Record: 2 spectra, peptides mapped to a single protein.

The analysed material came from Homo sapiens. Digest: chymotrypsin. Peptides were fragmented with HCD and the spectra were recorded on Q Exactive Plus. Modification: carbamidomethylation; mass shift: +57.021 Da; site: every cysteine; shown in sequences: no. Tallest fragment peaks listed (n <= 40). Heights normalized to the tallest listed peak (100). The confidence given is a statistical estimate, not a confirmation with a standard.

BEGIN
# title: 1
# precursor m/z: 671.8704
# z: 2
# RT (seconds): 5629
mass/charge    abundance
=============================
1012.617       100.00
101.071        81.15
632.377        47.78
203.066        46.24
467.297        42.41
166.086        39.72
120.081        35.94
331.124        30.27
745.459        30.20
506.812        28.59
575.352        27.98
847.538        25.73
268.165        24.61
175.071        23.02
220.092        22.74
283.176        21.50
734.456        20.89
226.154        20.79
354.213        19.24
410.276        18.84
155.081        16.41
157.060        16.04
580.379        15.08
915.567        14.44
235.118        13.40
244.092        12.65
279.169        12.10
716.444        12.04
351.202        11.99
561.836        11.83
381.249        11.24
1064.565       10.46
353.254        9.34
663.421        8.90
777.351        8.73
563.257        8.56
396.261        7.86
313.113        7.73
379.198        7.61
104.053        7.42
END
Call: SDQPGLLGPKALF
Estimated confidence: secure, 99%
Annotated peaks: Q immonium = 101.07, F immonium = 120.08, internal-PG = 155.08, y1 = 166.09, a2 = 175.07, b2 = 203.07, internal-PK = 226.15, internal-DQ = 244.09, internal-PGL = 268.17, y2 = 279.17, internal-GPK = 283.18, b3-H2O = 313.11, b3 = 331.12, internal-GPKA = 354.21, internal-PGLL = 381.25, internal-LGPK = 396.26, internal-PKAL = 410.28, y10²⁺ = 506.81, y5 = 575.35, y6 = 632.38, y7 = 745.46, y9 = 915.57, y10 = 1012.62, b11 = 1064.57

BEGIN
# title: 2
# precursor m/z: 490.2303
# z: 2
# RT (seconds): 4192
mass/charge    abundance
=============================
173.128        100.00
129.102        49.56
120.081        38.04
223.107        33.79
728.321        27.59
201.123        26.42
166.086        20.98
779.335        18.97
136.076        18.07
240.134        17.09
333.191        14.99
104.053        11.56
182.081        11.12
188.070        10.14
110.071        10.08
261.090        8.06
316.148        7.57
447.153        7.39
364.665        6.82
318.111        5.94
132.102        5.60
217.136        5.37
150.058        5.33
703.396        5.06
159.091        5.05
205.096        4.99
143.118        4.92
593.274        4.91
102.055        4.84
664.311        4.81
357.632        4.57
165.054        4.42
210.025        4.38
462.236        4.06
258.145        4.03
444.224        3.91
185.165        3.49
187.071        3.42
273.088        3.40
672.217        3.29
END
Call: SLDAMEKW
Estimated confidence: secure, 99%
Annotated peaks: E immonium = 102.06, M immonium = 104.05, W immonium = 159.09, a2 = 173.13, b2 = 201.12, y1 = 205.10, b3 = 316.15, internal-DAM = 318.11, y2 = 333.19, y3-H2O = 444.22, internal-DAME = 447.15, y3 = 462.24, y4 = 593.27, y5 = 664.31, y6 = 779.34

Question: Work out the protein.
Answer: Nck-associated protein 1 (NCKAP1, Q9Y2A7).

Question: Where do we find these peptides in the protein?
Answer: SLDAMEKW (254-261), SDQPGLLGPKALF (358-370).

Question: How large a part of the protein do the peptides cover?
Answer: The protein has 1128 residues and they cover 21 of them (2%).